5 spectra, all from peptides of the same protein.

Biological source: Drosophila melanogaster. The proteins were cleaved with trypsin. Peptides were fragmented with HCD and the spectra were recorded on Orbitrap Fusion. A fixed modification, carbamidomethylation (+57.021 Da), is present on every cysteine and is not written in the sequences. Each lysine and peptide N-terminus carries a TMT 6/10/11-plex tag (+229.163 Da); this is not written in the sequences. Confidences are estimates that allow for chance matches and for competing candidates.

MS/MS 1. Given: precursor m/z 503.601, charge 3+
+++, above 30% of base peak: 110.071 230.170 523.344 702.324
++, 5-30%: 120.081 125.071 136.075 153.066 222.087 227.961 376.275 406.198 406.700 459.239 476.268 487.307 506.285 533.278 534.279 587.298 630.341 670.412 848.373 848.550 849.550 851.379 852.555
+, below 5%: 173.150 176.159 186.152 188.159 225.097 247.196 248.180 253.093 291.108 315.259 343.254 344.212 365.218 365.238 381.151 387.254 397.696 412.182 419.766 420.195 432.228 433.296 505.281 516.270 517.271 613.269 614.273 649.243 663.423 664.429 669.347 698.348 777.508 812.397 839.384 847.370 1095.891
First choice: NDQDHFFK
Match confidence: 99%
Ions assigned:
- 110.071: imm. H
- 120.081: imm. F
- 225.097: internal DH-CO
- 230.170: intact tag
- 253.093: internal DH
- 344.212: b1
- 376.275: y1
- 381.151: internal QDH
- 420.195: b5(2+)
- 459.239: b2
- 517.271: y6-NH3(2+)
- 523.344: y2
- 587.298: b3
- 670.412: y3
- 702.324: b4
- 839.384: b5

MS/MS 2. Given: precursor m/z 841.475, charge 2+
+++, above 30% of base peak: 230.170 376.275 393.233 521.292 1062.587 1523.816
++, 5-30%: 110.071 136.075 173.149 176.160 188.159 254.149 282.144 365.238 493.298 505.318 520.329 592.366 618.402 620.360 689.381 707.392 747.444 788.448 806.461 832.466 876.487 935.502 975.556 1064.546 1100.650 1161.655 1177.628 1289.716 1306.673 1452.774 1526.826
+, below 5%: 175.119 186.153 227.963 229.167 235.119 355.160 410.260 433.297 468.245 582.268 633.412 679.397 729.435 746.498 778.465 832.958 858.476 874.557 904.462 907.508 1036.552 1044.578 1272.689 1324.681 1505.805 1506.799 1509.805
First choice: YQVSVEELEK
Match confidence: 99%
Ions assigned:
- 136.075: imm. Y
- 230.170: intact tag
- 365.238: a1
- 376.275: y1
- 393.233: b1
- 493.298: a2
- 505.318: y2
- 521.292: b2
- 592.366: a3
- 618.402: y3
- 620.360: b3
- 679.397: a4
- 689.381: b4-H2O
- 707.392: b4
- 729.435: y4-H2O
- 747.444: y4
- 778.465: a5
- 788.448: b5-H2O
- 806.461: b5
- 832.466: p-H2O(2+)
- 832.958: p-NH3(2+)
- 858.476: y5-H2O
- 876.487: y5
- 907.508: a6
- 935.502: b6
- 975.556: y6
- 1036.552: a7
- 1044.578: y7-H2O
- 1062.587: y7
- 1064.546: b7
- 1161.655: y8
- 1177.628: b8
- 1272.689: y9-NH3
- 1289.716: y9
- 1306.673: b9

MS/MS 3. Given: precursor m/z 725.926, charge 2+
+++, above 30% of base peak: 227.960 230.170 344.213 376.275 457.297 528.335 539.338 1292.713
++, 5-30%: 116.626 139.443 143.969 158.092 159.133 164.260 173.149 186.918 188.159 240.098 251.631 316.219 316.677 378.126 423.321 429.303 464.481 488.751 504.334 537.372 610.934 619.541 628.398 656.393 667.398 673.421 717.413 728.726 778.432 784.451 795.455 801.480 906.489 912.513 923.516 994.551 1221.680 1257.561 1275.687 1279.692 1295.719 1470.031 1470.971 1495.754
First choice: NLAQQQYK
Match confidence: 99%
Ions assigned:
- 230.170: intact tag
- 316.219: a1
- 344.213: b1
- 376.275: y1
- 429.303: a2
- 457.297: b2
- 528.335: b3
- 539.338: y2
- 628.398: a4
- 656.393: b4
- 667.398: y3
- 717.413: p-NH3(2+)
- 778.432: y4-NH3
- 784.451: b5
- 795.455: y4
- 906.489: y5-NH3
- 912.513: b6
- 923.516: y5
- 994.551: y6

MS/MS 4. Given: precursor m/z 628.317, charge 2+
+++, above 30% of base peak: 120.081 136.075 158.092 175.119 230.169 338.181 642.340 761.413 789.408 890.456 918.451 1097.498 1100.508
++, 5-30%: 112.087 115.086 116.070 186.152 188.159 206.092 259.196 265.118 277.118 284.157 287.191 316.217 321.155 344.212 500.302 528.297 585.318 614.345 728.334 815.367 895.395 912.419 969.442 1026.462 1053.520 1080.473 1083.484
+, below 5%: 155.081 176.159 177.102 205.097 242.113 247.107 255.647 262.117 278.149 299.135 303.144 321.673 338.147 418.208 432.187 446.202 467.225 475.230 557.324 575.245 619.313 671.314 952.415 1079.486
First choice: GGPSGGFEYR
Match confidence: 99%
Ions assigned:
- 112.087: imm. R-NH3
- 120.081: imm. F
- 136.075: imm. Y
- 155.081: internal GP
- 158.092: y1-NH3
- 175.119: y1
- 177.102: internal GF-CO
- 205.097: internal GF
- 230.169: intact tag
- 242.113: internal GPS
- 259.196: a1
- 262.117: internal GGF
- 277.118: internal FE
- 287.191: b1
- 299.135: internal GPSG
- 316.217: a2
- 321.155: y2-NH3
- 338.181: y2
- 344.212: b2
- 446.202: internal PSGGF
- 467.225: y3
- 500.302: a4
- 528.297: b4
- 557.324: a5
- 575.245: internal PSGGFE
- 585.318: b5
- 614.345: a6
- 619.313: p-H2O(2+)
- 642.340: b6
- 671.314: y5
- 728.334: y6
- 761.413: a7
- 789.408: b7
- 815.367: y7
- 890.456: a8
- 895.395: y8-NH3
- 912.419: y8
- 918.451: b8
- 952.415: y9-NH3
- 969.442: y9

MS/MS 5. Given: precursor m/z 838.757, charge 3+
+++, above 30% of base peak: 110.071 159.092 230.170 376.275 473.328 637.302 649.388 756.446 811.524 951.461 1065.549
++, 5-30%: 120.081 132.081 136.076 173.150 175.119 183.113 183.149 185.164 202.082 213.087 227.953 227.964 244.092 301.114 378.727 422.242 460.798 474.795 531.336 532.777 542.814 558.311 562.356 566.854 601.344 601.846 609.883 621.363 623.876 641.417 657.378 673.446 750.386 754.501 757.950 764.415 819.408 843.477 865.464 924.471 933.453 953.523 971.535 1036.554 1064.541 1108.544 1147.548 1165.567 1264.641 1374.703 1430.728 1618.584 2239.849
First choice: YEDISNIWVGDQTDSWK
Match confidence: 99%
Ions assigned:
- 136.076: imm. Y
- 159.092: imm. W
- 202.082: internal SN
- 230.170: intact tag
- 244.092: internal DQ
- 301.114: internal GDQ
- 376.275: y1
- 562.356: y2
- 637.302: b3
- 649.388: y3
- 750.386: b4
- 764.415: y4
- 819.408: b5-H2O
- 865.464: y5
- 933.453: b6-H2O
- 951.461: b6
- 1036.554: a7
- 1064.541: b7
- 1065.549: b7 M+1
- 1108.544: y7
- 1147.548: y8-H2O
- 1165.567: y8
- 1264.641: y9

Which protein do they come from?
Tiggrin (Tig, Q9VMD9).